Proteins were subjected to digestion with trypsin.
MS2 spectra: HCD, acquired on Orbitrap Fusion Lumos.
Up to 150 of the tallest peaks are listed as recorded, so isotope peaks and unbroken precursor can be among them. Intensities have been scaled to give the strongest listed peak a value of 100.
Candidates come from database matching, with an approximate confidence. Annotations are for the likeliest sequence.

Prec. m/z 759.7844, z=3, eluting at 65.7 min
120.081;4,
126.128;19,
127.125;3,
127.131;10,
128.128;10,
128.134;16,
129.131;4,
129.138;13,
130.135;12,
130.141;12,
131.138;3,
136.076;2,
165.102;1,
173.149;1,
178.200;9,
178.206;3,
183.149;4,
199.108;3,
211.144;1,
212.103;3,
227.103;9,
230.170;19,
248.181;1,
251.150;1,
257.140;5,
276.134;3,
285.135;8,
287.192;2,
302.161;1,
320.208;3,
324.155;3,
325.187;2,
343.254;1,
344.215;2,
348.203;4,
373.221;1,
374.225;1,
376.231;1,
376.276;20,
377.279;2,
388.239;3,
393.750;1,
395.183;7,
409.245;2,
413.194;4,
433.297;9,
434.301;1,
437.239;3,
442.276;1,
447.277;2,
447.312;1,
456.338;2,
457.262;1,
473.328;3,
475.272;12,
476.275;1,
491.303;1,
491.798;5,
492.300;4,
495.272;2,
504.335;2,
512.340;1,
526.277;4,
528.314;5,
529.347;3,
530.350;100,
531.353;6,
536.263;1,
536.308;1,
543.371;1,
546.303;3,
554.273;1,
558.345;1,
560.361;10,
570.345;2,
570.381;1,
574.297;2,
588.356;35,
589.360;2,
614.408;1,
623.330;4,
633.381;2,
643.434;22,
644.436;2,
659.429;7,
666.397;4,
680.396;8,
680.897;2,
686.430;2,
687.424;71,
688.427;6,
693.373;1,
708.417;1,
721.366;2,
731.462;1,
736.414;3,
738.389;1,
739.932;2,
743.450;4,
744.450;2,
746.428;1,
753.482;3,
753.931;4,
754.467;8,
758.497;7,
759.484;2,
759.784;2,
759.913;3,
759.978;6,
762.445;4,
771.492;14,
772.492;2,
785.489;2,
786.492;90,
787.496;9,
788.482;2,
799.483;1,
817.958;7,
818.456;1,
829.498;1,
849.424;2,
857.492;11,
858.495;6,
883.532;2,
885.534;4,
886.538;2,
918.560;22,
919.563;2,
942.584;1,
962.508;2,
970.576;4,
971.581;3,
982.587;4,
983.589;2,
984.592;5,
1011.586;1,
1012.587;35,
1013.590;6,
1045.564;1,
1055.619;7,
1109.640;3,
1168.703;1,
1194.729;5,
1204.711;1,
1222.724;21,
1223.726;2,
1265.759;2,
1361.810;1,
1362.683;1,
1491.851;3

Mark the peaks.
{"376.276": "y1 +K[TMT6plex]", "433.297": "y2 +G", "530.350": "y3 +P", "643.434": "y4 +L", "771.492": "y5 +Q", "918.560": "y6 +F", "1055.619": "y7 +H", "528.314": "y7²⁺", "1168.703": "y8 +L", "1265.759": "y9 +P", "633.381": "y9²⁺", "1491.851": "y11 +PE", "746.428": "y11²⁺", "287.192": "b1 +[TMT6plex]-G", "388.239": "b2 +T", "475.272": "b3 +S", "588.356": "b4 +I", "687.424": "b5 +V", "786.492": "b6 +V", "1012.587": "b8 +PE", "1109.640": "b9 +P", "1222.724": "b10 +L", "680.396": "b11²⁺ +H", "753.931": "b12²⁺ +F", "817.958": "b13²⁺ +Q", "512.340": "y3-H2O", "754.467": "y5-NH3", "457.262": "b3-H2O", "570.345": "b4-H2O", "1204.711": "b10-H2O", "447.277": "a3", "560.361": "a4", "659.429": "a5", "758.497": "a6", "984.592": "a8", "1194.729": "a10", "759.784": "p³⁺", "183.149": "int(PL-CO)", "199.108": "int(PE-CO)", "211.144": "int(PL)", "227.103": "int(PE)", "251.150": "int(LH)", "257.140": "int(HF-CO)", "276.134": "int(FQ)", "285.135": "int(HF)", "324.155": "int(PEP)", "348.203": "int(PLH)", "413.194": "int(HFQ)", "437.239": "int(PEPL)", "495.272": "int(PLHF)", "526.277": "int(LHFQ)", "574.297": "int(PEPLH)", "623.330": "int(PLHFQ)", "721.366": "int(PEPLHF)", "736.414": "int(PLHFQL)", "120.081": "immonium F", "230.170": "whole tag", "126.128": "reporter ion", "127.125": "reporter ion", "127.131": "reporter ion", "128.128": "reporter ion", "128.134": "reporter ion", "129.131": "reporter ion", "129.138": "reporter ion", "130.135": "reporter ion", "130.141": "reporter ion", "131.138": "reporter ion", "377.279": "y1+i", "434.301": "y2+i", "476.275": "b3+i", "531.353": "y3+i", "589.360": "b4+i", "644.436": "y4+i", "680.897": "b11²⁺+i", "688.427": "b5+i", "772.492": "y5+i", "787.496": "b6+i", "818.456": "b13²⁺+i", "919.563": "y6+i", "1013.590": "b8+i", "1223.726": "b10+i"}

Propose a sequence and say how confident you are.
- [TMT6plex]-GTSIVVPEPLHFQLPGK[TMT6plex] (confidence 99%)